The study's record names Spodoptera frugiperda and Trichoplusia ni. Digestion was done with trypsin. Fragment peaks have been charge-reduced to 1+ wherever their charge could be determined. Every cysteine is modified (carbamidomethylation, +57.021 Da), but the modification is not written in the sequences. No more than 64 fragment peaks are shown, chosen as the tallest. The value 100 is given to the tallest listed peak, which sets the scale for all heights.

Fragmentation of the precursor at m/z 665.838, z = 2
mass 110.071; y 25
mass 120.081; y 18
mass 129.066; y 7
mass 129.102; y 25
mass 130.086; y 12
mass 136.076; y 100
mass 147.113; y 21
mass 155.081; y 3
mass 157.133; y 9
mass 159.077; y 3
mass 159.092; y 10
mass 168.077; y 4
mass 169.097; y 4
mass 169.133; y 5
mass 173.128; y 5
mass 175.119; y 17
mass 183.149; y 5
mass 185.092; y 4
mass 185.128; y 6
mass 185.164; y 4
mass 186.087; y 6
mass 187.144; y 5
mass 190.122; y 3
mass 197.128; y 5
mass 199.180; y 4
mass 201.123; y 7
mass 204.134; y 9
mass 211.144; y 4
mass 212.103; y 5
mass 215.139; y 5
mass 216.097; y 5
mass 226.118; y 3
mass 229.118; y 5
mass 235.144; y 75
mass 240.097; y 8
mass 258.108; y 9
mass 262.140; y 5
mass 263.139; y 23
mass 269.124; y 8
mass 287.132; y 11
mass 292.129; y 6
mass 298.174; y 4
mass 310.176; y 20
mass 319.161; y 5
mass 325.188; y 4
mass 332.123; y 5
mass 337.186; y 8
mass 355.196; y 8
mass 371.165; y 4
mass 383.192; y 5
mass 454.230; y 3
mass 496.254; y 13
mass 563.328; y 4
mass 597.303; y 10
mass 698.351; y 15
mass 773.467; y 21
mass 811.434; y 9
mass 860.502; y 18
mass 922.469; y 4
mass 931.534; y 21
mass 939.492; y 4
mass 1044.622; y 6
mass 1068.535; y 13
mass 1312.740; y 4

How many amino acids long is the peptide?
10 amino acid residues.

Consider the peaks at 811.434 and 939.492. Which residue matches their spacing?
The step is 128.058; glutamine (Q) has residue mass 128.059 and matches it.

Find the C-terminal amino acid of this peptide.
The residue is lysine (K).

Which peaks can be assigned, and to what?
136.076 is imm Y; 235.144 is a2; 129.102 is y1-18; 263.139 is b2; 147.113 is y1; 310.176 is y2; 698.351 is y5; 496.254 is y3; 1068.535 is y8; 130.086 is y1-17; 159.092 is imm W; 597.303 is y4; 258.108 is int. EQ; 811.434 is y6; 240.097 is int. EQ-18; 201.123 is int. VE-28; 197.128 is int. IT-18; 229.118 is int. VE; 187.144 is int. IT-28; 215.139 is int. IT; 939.492 is y7; 922.469 is y7-17

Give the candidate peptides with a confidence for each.
YVEQITTWYK
Confidence: confident
Next best: none close